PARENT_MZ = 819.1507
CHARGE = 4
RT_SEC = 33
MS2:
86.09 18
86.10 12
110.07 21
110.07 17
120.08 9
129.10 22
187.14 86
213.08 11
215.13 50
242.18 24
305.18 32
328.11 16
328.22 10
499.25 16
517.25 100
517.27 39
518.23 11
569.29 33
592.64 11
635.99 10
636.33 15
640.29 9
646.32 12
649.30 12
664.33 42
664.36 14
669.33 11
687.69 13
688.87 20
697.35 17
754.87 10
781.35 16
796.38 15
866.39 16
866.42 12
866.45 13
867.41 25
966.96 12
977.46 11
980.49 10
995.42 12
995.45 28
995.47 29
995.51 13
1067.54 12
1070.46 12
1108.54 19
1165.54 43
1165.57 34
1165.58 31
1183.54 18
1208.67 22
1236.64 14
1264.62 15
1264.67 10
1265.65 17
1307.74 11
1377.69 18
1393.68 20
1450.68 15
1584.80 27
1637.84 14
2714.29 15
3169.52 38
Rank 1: no reliable match

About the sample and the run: Recorded for this sample: organism: Helicobacter pylori. Proteolysis: trypsin.